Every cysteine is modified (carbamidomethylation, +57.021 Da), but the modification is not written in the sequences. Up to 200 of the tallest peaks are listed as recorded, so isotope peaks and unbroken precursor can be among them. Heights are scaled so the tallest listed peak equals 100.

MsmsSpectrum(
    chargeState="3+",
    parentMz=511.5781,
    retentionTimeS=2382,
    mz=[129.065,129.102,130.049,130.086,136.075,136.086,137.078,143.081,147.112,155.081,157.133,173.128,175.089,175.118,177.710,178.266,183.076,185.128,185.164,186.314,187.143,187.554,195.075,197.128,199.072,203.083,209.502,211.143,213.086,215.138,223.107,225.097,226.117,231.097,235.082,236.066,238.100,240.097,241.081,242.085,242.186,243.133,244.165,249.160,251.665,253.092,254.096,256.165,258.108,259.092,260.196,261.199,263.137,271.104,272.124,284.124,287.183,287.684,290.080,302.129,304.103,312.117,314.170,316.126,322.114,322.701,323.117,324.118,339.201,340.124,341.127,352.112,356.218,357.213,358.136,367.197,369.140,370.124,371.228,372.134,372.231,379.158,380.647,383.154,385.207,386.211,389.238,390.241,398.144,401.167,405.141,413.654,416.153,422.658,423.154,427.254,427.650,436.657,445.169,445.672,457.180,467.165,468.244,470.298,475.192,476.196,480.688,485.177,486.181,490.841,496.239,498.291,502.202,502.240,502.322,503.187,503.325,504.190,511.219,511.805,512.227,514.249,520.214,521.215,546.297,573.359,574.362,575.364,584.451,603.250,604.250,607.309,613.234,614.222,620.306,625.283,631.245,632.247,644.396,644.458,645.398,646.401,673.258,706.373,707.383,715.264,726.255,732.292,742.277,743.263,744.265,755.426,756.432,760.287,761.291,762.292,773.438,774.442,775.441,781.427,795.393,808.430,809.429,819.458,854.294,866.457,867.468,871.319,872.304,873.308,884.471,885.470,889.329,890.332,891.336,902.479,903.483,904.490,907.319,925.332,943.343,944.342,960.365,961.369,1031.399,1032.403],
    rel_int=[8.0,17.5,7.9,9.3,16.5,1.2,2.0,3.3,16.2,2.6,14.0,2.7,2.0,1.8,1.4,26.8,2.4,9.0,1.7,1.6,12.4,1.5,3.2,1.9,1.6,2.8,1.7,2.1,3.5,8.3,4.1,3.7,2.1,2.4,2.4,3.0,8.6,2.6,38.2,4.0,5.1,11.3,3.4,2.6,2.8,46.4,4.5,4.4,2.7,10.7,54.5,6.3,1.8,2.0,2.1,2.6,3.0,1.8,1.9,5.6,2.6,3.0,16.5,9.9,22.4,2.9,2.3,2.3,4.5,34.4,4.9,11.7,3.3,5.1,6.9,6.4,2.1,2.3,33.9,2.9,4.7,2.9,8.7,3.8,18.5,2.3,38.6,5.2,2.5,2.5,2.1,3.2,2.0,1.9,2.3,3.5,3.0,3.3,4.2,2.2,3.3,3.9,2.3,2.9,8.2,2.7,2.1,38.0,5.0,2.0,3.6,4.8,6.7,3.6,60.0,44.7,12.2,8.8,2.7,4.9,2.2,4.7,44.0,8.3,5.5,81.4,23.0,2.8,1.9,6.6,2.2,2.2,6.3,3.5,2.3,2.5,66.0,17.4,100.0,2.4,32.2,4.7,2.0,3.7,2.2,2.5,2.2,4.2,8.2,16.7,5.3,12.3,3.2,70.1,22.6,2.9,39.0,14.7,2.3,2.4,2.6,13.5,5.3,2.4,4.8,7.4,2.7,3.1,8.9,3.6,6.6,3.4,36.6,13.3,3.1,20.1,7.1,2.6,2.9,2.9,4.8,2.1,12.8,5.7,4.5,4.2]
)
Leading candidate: DHSYQEEAAIELK, near certain
Modified residues: none
Theoretical neutral mass: 1531.7155 Da
Mass error: -1.9 ppm
Explained intensity: 79%
Cleavages seen: 11 of 12
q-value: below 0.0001
Stretches of unproven order: D1-H2
Fragment assignments: y1-H2O at 129.102 | y1-NH3 at 130.086 | imm. Y at 136.075 | imm. Y 13C at 137.078 | int(AA) at 143.081 | y1 at 147.112 | int(AI-CO) at 157.133 | int(AI) at 185.128 | int(IE-CO) at 215.138 | a2 at 225.097 | int(EE-CO) at 231.097 | b2-H2O at 235.082 | int(QE-H2O) at 240.097 | int(EE-H2O) at 241.081 | int(EE-H2O) 13C at 242.085 | y2-H2O at 242.186 | int(IE) at 243.133 | y4++ at 251.665 | b2 at 253.092 | b2 13C at 254.096 | int(AAI) at 256.165 | int(QE) at 258.108 | int(EE) at 259.092 | y2 at 260.196 | y2 13C at 261.199 | int(EAA) at 272.124 | y5++ at 287.183 | y5++ 13C at 287.684 | int(AIE) at 314.170 | b5++ at 316.126 | b3-H2O at 322.114 | y6++ at 322.701 | b3-H2O 13C at 323.117 | b3 at 340.124 | b3 13C at 341.127 | int(IEL) at 356.218 | y3-H2O at 371.228 | b6-NH3++ at 372.134 | y3-H2O 13C at 372.231 | int(SYQ) at 379.158 | b6++ at 380.647 | int(EAAI) at 385.207 | int(EAAI) 13C at 386.211 | y3 at 389.238 | y3 13C at 390.241 | int(EEAA) at 401.167 | int(AIEL) at 427.254 | b7-NH3++ at 436.657 | b7++ at 445.169 | b7++ 13C at 445.672 | a4 at 475.192 | a4 13C at 476.196 | b8++ at 480.688 | b4-H2O at 485.177 | b4-H2O 13C at 486.181 | y4 at 502.322 | b4 at 503.187 | y4 13C at 503.325 | b4 13C at 504.190 | y5 at 573.359 | y5 13C at 574.362 | y5 13C2 at 575.364 | a5 at 603.250 | a5 13C at 604.250 | b5-H2O at 613.234 | b5-NH3 at 614.222 | b5 at 631.245 | b5 13C at 632.247 | y6 at 644.396 | y6 13C at 645.398 | y6 13C2 at 646.401 | a6 at 732.292 | b6-H2O at 742.277 | b6-NH3 at 743.263 | b6-NH3 13C at 744.265 | y7-H2O at 755.426 | y7-H2O 13C at 756.432 | b6 at 760.287 | b6 13C at 761.291 | b6 13C2 at 762.292 | y7 at 773.438 | y7 13C at 774.442 | y7 13C2 at 775.441 | b7-H2O at 871.319 | b7-NH3 at 872.304 | b7-NH3 13C at 873.308 | y8-H2O at 884.471 | y8-H2O 13C at 885.470 | b7 at 889.329 | b7 13C at 890.332 | b7 13C2 at 891.336 | y8 at 902.479 | y8 13C at 903.483 | y8 13C2 at 904.490 | b8-NH3 at 943.343 | b8-NH3 13C at 944.342 | b8 at 960.365 | b8 13C at 961.369 | b9 at 1031.399 | b9 13C at 1032.403

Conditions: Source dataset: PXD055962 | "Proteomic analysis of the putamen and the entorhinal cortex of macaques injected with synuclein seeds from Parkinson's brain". Recorded for this sample: organism: Papio (baboon). Digestion protease: trypsin. Acquired on Orbitrap Fusion Lumos with HCD.